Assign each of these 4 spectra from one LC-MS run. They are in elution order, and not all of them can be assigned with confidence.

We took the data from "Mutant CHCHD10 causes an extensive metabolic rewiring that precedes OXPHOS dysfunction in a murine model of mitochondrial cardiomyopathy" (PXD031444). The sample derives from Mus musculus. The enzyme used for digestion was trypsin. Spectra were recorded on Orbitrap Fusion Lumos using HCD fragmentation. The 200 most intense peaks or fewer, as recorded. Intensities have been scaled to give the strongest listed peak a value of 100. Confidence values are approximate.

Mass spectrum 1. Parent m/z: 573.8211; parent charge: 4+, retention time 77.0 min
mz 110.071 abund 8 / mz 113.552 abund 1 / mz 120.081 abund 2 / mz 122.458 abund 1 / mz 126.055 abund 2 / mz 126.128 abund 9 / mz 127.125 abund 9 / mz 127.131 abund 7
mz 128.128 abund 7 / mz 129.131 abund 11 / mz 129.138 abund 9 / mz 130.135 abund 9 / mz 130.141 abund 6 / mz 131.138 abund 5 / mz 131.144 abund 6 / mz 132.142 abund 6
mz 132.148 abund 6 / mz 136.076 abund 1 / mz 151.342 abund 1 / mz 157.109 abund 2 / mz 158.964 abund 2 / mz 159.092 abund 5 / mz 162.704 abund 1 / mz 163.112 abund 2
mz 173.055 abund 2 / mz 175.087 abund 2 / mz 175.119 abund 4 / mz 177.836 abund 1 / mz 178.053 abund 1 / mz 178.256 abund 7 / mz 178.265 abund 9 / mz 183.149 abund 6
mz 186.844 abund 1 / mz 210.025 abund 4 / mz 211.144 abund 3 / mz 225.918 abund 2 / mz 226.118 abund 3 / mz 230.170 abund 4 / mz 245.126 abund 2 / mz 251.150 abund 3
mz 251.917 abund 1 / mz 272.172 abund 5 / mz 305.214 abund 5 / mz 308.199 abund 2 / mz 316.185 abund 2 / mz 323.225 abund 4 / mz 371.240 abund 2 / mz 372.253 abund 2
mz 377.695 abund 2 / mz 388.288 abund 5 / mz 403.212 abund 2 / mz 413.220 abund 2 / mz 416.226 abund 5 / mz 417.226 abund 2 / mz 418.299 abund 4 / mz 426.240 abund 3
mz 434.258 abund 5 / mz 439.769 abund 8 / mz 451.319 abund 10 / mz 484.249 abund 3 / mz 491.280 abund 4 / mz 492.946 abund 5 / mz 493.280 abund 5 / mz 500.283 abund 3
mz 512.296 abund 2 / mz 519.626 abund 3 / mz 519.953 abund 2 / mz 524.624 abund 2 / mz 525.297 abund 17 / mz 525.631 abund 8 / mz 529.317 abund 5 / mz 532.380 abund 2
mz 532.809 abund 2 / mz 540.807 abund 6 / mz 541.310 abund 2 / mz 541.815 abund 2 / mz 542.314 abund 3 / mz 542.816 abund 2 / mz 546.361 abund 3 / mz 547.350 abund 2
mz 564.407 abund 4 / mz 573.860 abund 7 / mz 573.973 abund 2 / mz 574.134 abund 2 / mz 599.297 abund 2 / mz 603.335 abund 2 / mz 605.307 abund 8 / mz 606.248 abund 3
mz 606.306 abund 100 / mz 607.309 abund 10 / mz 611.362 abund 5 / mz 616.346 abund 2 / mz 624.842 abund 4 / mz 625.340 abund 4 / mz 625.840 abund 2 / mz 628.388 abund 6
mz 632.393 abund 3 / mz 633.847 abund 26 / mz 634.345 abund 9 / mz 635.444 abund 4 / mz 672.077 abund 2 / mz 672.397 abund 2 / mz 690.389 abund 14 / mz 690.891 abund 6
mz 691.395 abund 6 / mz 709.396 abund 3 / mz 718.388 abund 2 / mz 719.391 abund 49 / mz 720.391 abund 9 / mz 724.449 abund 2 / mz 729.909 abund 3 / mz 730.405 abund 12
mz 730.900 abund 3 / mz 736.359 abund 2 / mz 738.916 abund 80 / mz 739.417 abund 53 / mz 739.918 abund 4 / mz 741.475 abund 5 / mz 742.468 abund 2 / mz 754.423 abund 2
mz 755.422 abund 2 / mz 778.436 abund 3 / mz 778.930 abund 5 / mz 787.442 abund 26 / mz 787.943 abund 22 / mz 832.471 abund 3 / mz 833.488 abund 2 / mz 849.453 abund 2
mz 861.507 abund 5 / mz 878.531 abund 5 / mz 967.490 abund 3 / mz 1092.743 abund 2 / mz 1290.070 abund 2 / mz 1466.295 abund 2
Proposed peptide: [TMTpro]-EGDLPPLWW[Oxidation]HIVTRPR
How sure: 50%
Could also be: [TMTpro]-EGDLPPLW[Oxidation]WHIVTRPR - 25%
Peak labels under the best match: 110.071 imm. H | 126.128 tag reporter | 127.125 tag reporter | 127.131 tag reporter | 128.128 tag reporter | 129.131 tag reporter | 129.138 tag reporter | 130.135 tag reporter | 130.141 tag reporter | 131.138 tag reporter | 131.144 tag reporter | 132.142 tag reporter | 132.148 tag reporter | 157.109 y1-H2O | 159.092 imm. W | 173.055 int GD | 175.119 y1 | 183.149 int LP-CO | 211.144 int LP | 251.150 int HI | 272.172 y2 | 305.214 cleaved tag | 308.199 int LPP | 371.240 y6^2+ | 434.258 b1 | 439.769 y7^2+ | 491.280 b2 | 492.946 y11^3+ | 493.280 y11^3+ iso1 | 512.296 y4-NH3 | 525.297 y12^3+ | 525.631 y12^3+ iso1 | 529.317 y4 | 540.807 y8^2+ | 541.310 y8^2+ iso1 | 541.815 y8^2+ iso2 | 542.314 y8^2+ iso3 | 599.297 int PLWW[Oxidation] | 606.306 b3 | 607.309 b3 iso1 | 611.362 y5-NH3 | 624.842 y9-H2O^2+ | 625.340 y9-H2O^2+ iso1 | 625.840 y9-H2O^2+ iso2 | 628.388 y5 | 633.847 y9^2+ | 634.345 y9^2+ iso1 | 690.389 y10^2+ | 690.891 y10^2+ iso1 | 691.395 a4 | 719.391 b4 | 720.391 b4 iso1 | 724.449 y6-NH3 | 729.909 y11-H2O^2+ | 730.405 y11-NH3^2+ | 736.359 int PLWW[Oxidation]H | 738.916 y11^2+ | 739.417 y11^2+ iso1 | 739.918 y11^2+ iso2 | 741.475 y6 | 778.436 y12-H2O^2+ | 778.930 y12-NH3^2+ | 787.442 y12^2+ | 787.943 y12^2+ iso1 | 861.507 y7-NH3 | 878.531 y7

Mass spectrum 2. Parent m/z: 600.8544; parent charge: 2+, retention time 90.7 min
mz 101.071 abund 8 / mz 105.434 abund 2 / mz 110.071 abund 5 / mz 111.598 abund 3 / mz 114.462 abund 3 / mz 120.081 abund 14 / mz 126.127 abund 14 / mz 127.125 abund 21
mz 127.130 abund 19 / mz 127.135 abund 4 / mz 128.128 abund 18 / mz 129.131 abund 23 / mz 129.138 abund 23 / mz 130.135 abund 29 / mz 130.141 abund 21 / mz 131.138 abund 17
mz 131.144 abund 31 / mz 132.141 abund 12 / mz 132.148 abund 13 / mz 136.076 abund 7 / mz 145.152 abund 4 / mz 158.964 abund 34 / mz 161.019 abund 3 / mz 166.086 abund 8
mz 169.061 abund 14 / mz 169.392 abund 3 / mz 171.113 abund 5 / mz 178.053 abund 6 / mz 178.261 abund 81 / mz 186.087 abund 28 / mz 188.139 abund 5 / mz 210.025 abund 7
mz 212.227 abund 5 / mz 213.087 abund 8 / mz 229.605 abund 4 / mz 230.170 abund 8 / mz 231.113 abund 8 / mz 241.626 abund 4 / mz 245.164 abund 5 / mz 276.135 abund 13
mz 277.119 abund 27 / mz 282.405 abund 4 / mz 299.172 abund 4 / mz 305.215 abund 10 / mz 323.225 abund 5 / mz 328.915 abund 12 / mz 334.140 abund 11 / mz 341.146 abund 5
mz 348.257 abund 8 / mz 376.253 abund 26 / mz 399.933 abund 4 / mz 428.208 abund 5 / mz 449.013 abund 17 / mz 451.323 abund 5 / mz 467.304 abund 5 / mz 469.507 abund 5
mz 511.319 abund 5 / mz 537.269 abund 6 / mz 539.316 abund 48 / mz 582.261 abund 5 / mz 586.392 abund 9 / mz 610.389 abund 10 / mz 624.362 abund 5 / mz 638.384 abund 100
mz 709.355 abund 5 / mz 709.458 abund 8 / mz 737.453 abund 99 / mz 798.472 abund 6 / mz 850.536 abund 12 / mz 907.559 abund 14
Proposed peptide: [TMTpro]-AYVVLGQF
How sure: 99%
Modified residues: a TMTpro tag on the N-terminus
Calculated mass: 1199.6875 Da
Protein: Barrier-to-autointegration factor (Banf1, O54962)
Peak labels: 101.071 imm. Q | 120.081 imm. F | 126.127 tag reporter | 127.125 tag reporter | 127.130 tag reporter | 127.135 tag reporter | 128.128 tag reporter | 129.131 tag reporter | 129.138 tag reporter | 130.135 tag reporter | 130.141 tag reporter | 131.138 tag reporter | 131.144 tag reporter | 132.141 tag reporter | 132.148 tag reporter | 136.076 imm. Y | 166.086 y1 | 171.113 int LG | 186.087 int GQ | 276.135 y2-H2O | 277.119 y2-NH3 | 299.172 int LGQ | 305.215 cleaved tag | 334.140 y3-NH3 | 348.257 a1 | 376.253 b1 | 511.319 a2 | 539.316 b2 | 610.389 a3 | 638.384 b3 | 709.458 a4 | 737.453 b4 | 850.536 b5 | 907.559 b6

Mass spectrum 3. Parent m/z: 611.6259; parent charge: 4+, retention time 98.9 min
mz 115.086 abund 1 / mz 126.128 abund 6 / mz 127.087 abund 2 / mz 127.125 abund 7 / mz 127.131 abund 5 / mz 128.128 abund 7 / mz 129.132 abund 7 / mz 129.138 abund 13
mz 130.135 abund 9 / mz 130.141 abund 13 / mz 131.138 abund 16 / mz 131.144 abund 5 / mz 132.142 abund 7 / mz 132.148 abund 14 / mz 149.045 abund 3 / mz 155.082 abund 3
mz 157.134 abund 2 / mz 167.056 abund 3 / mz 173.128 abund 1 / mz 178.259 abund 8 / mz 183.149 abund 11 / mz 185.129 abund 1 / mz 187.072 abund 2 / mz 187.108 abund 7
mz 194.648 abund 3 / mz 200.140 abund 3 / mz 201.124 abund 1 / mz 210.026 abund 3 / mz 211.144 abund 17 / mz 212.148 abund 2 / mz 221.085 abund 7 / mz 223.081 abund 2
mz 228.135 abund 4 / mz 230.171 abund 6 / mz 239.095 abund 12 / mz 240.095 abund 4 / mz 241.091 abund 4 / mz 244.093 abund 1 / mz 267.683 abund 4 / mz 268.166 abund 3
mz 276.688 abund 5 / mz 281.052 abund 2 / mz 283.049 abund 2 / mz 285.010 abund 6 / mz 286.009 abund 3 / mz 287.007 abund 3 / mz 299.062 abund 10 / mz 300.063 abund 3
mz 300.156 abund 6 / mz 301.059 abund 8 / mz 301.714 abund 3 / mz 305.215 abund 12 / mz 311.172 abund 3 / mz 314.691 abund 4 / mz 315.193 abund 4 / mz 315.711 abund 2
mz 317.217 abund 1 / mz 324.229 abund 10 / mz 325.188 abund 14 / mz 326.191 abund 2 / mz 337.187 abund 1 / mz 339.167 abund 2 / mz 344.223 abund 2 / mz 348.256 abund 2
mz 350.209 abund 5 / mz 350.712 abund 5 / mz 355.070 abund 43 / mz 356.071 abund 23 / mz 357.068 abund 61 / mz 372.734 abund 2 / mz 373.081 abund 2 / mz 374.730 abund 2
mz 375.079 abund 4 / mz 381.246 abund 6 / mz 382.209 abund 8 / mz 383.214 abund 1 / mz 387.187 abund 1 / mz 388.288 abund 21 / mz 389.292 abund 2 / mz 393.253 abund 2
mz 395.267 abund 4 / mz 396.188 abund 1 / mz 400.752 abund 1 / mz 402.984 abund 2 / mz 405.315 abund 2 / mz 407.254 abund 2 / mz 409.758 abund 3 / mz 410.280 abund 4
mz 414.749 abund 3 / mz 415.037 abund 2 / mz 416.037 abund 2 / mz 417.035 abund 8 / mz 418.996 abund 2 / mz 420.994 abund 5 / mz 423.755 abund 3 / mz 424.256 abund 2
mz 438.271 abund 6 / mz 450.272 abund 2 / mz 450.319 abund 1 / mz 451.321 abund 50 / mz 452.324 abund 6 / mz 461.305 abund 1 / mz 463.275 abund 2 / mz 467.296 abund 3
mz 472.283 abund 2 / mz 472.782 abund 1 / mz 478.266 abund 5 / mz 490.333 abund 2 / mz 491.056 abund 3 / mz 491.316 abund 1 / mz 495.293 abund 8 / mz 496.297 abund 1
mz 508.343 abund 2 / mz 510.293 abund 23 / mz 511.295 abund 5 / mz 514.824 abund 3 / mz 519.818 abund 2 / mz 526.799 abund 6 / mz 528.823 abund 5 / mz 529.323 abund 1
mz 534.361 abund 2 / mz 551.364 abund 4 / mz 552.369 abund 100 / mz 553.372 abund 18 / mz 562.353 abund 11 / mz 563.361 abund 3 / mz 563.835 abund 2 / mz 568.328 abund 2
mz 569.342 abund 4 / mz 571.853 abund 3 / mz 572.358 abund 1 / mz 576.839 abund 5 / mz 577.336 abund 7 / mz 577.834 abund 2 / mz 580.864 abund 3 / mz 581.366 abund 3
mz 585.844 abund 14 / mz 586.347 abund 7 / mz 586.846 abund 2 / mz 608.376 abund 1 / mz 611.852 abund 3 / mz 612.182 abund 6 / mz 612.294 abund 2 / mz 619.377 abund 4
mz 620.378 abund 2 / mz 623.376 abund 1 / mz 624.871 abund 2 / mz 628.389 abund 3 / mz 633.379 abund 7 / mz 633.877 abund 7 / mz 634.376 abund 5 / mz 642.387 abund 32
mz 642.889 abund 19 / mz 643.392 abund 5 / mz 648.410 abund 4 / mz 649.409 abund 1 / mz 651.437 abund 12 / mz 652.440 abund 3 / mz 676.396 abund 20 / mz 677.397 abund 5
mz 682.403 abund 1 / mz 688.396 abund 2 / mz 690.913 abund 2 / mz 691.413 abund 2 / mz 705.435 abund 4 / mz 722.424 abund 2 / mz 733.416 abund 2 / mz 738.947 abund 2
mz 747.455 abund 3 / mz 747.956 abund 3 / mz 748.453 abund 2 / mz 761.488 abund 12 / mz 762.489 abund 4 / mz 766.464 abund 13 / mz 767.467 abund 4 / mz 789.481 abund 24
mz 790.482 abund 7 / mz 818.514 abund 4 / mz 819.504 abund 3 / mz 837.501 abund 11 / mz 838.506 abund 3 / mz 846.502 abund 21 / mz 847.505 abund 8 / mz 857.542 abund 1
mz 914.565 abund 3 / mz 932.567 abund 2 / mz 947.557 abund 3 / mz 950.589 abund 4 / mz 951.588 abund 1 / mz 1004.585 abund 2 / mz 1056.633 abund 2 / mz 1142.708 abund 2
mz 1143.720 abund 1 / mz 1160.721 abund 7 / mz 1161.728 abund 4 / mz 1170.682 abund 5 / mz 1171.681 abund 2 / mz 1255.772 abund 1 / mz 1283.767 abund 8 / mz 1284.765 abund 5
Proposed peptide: K[TMTpro]EGGLGPLNIPLLADVTK[TMTpro]
How sure: 98%
Modified residues: a TMTpro tag on K1 and a TMTpro tag on K18
Calculated mass: 2442.4707 Da
Protein: Peroxiredoxin-2 (Prdx2, Q61171)
Peak labels: 126.128 tag reporter | 127.087 int GP-CO | 127.125 tag reporter | 127.131 tag reporter | 128.128 tag reporter | 129.132 tag reporter | 129.138 tag reporter | 130.135 tag reporter | 130.141 tag reporter | 131.138 tag reporter | 131.144 tag reporter | 132.142 tag reporter | 132.148 tag reporter | 155.082 int GP | 157.134 int LA-CO | 173.128 int VT-CO | 183.149 int PL-CO | 185.129 int LA | 187.072 int EG | 200.140 int LN-CO | 201.124 int VT | 211.144 int PL | 212.148 int PL iso1 | 228.135 int LN | 244.093 int EGG | 267.683 y2-H2O^2+ | 268.166 int LGP | 276.688 y2^2+ | 300.156 int LAD | 305.215 cleaved tag | 317.217 y3-H2O^2+ | 324.229 int IPL | 325.188 int PLN | 326.191 int PLN iso1 | 374.730 y4-H2O^2+ | 382.209 int GPLN | 383.214 int GPLN iso1 | 387.187 int ADVT | 395.267 int PLLA | 405.315 a1 | 414.749 b6-H2O^2+ | 423.755 b6^2+ | 424.256 b6^2+ iso1 | 438.271 int PLNI | 451.321 y1 | 452.324 y1 iso1 | 463.275 b7-H2O^2+ | 472.283 b7^2+ | 472.782 b7^2+ iso1 | 510.293 int PLLAD | 511.295 int PLLAD iso1 | 519.818 b8-H2O^2+ | 528.823 b8^2+ | 529.323 b8^2+ iso1 | 534.361 a2 | 552.369 y2 | 553.372 y2 iso1 | 562.353 b2 | 563.361 b2 iso1 | 576.839 b9-H2O^2+ | 577.336 b9-NH3^2+ | 577.834 b9-NH3^2+ iso1 | 580.864 y8^2+ | 581.366 y8^2+ iso1 | 585.844 b9^2+ | 586.347 b9^2+ iso1 | 586.846 b9^2+ iso2 | 619.377 b3 | 620.378 b3 iso1 | 633.379 b10-H2O^2+ | 633.877 b10-NH3^2+ | 634.376 b10-NH3^2+ iso1 | 642.387 b10^2+ | 642.889 b10^2+ iso1 | 643.392 b10^2+ iso2 | 648.410 int PLNIPL | 649.409 int PLNIPL iso1 | 651.437 y3 | 652.440 y3 iso1 | 676.396 b4 | 677.397 b4 iso1 | 682.403 b11-NH3^2+ | 690.913 b11^2+ | 691.413 b11^2+ iso1 | 738.947 b12-NH3^2+ | 747.455 b12^2+ | 747.956 b12^2+ iso1 | 748.453 y4-H2O | 761.488 a5 | 762.489 a5 iso1 | 766.464 y4 | 767.467 y4 iso1 | 789.481 b5 | 790.482 b5 iso1 | 837.501 y5 | 838.506 y5 iso1 | 846.502 b6 | 847.505 b6 iso1 | 932.567 y6-H2O | 950.589 y6 | 951.588 y6 iso1 | 1056.633 b8 | 1142.708 y8-H2O | 1143.720 y8-H2O iso1 | 1160.721 y8 | 1161.728 y8 iso1 | 1170.682 b9 | 1171.681 b9 iso1 | 1255.772 a10 | 1283.767 b10 | 1284.765 b10 iso1

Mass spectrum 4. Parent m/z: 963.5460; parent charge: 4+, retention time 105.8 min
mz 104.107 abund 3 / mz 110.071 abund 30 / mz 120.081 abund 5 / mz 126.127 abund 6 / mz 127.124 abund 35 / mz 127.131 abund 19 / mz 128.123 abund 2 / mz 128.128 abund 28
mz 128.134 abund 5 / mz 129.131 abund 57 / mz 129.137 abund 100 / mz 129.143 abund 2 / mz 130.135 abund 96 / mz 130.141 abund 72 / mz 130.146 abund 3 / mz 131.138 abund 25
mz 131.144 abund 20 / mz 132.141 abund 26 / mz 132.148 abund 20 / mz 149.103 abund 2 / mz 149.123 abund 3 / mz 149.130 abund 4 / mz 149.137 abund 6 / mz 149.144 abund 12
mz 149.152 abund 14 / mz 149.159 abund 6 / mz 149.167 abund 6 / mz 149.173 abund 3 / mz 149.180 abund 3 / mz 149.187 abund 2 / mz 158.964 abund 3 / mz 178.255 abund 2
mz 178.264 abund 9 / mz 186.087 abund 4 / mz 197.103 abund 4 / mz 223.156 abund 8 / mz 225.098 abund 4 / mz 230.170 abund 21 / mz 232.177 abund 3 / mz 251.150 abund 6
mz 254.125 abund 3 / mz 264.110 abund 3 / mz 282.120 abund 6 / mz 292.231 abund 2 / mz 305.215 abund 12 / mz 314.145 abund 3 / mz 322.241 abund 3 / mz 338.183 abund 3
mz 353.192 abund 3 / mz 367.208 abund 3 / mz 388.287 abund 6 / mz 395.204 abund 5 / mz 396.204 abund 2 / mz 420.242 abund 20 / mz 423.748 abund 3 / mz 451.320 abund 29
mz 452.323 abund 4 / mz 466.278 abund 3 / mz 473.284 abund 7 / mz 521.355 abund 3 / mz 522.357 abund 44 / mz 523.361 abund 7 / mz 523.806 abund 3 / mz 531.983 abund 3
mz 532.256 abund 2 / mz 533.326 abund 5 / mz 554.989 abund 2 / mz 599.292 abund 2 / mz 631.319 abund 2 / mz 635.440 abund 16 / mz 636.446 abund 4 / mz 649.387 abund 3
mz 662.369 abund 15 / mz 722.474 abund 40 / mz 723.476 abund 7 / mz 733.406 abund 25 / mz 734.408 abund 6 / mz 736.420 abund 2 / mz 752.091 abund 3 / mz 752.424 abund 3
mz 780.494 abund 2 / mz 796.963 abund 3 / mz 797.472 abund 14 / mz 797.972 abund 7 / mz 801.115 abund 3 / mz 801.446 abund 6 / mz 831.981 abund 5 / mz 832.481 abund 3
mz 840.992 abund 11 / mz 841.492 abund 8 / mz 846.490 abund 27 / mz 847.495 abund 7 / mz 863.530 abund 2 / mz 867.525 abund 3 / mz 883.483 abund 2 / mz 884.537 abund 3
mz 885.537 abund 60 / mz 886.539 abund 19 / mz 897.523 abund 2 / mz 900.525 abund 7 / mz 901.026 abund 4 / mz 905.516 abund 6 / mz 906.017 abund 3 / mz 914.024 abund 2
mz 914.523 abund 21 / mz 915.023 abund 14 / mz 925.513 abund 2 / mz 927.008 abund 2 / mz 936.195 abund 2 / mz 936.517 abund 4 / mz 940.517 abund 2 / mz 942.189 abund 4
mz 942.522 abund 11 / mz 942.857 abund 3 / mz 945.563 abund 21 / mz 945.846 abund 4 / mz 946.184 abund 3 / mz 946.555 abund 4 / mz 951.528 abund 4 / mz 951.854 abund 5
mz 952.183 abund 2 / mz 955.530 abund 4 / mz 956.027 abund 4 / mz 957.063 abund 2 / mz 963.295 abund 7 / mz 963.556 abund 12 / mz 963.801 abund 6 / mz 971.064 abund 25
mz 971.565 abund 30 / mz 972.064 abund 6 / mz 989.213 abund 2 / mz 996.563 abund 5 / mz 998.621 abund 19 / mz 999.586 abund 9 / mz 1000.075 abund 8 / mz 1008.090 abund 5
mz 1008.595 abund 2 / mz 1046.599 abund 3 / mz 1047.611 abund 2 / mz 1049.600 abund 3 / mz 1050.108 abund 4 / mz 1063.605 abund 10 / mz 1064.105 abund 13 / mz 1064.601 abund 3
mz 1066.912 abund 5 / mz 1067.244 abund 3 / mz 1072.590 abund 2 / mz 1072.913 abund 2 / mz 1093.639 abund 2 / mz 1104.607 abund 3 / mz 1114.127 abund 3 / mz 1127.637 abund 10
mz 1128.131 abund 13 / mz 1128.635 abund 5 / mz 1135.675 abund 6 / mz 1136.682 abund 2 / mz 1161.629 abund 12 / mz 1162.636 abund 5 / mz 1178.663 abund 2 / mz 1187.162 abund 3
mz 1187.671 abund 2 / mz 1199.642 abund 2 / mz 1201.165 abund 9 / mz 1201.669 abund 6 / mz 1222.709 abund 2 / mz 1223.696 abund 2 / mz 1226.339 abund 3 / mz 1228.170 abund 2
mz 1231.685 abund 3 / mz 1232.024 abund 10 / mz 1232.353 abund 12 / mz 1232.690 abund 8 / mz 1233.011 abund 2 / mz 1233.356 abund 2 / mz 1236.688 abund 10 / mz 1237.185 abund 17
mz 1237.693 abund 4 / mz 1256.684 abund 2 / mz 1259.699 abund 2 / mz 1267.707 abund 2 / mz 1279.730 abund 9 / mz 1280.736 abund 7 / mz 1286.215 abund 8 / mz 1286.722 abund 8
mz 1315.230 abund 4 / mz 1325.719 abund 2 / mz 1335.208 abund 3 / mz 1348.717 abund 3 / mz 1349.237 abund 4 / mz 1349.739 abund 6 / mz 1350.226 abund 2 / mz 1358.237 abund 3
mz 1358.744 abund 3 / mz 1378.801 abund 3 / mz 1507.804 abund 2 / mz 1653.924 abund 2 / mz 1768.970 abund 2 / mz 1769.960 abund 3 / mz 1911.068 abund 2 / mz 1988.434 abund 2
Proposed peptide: [TMTpro]-DLEALVTDK[TMTpro]SFIGQQFAVGSHIYSIAK[TMTpro] as its M+1 isotope
How sure: 99%
Modified residues: a TMTpro tag on the N-terminus, a TMTpro tag on K9 and a TMTpro tag on K27
Calculated mass: 3849.1498 Da
Protein: Phosphoglucomutase-like protein 5 (Pgm5, Q8BZF8)
Peak labels: 110.071 imm. H | 120.081 imm. F | 126.127 tag reporter | 127.124 tag reporter | 127.131 tag reporter | 128.123 tag reporter | 128.128 tag reporter | 128.134 tag reporter | 129.131 tag reporter | 129.137 tag reporter | 129.143 tag reporter | 130.135 tag reporter | 130.141 tag reporter | 130.146 tag reporter | 131.138 tag reporter | 131.144 tag reporter | 132.141 tag reporter | 132.148 tag reporter | 186.087 int GQ | 197.103 int SH-CO | 223.156 int HI-CO | 225.098 int SH | 251.150 int HI | 264.110 int GSH-H2O | 282.120 int GSH | 305.215 cleaved tag | 314.145 int GQQ | 338.183 int SHI | 395.204 int GSHI | 396.204 int GSHI iso1 | 420.242 b1 | 451.320 y1 | 452.323 y1 iso1 | 522.357 y2 | 523.361 y2 iso1 | 533.326 b2 | 635.440 y3 | 636.446 y3 iso1 | 649.387 int TDK[TMTpro] | 662.369 b3 | 722.474 y4 | 723.476 y4 iso1 | 733.406 b4 | 734.408 b4 iso1 | 736.420 int TDK[TMTpro]S | 780.494 int K[TMTpro]SFI | 797.472 b9^2+ | 797.972 b9^2+ iso1 | 831.981 b10-H2O^2+ | 832.481 b10-H2O^2+ iso1 | 840.992 b10^2+ | 841.492 b10^2+ iso1 | 846.490 b5 | 847.495 b5 iso1 | 867.525 y5-H2O | 885.537 y5 | 886.539 y5 iso1 | 905.516 b11-H2O^2+ | 906.017 b11-H2O^2+ iso1 | 914.523 b11^2+ | 915.023 b11^2+ iso1 | 945.563 b6 | 951.528 b21^3+ | 951.854 b21^3+ iso1 | 952.183 b21^3+ iso2 | 955.530 y15^2+ | 956.027 y15^2+ iso1 | 963.295 prec^4+ | 971.064 b12^2+ | 971.565 b12^2+ iso1 | 972.064 b12^2+ iso2 | 989.213 b22^3+ | 998.621 y6 | 1046.599 b7 | 1047.611 b7 iso1 | 1063.605 b14^2+ | 1064.105 b14^2+ iso1 | 1064.601 b14^2+ iso2 | 1072.590 b24^3+ | 1127.637 b15^2+ | 1128.131 b15^2+ iso1 | 1128.635 b15^2+ iso2 | 1135.675 y7 | 1136.682 y7 iso1 | 1161.629 b8 | 1162.636 b8 iso1 | 1201.165 b16^2+ | 1201.669 b16^2+ iso1 | 1222.709 y8 | 1228.170 b17-NH3^2+ | 1236.688 b17^2+ | 1237.185 b17^2+ iso1 | 1237.693 b17^2+ iso2 | 1279.730 y9 | 1280.736 y9 iso1 | 1286.215 b18^2+ | 1286.722 b18^2+ iso1 | 1349.237 b20-H2O^2+ | 1349.739 b20-H2O^2+ iso1 | 1358.237 b20^2+ | 1358.744 b20^2+ iso1 | 1378.801 y10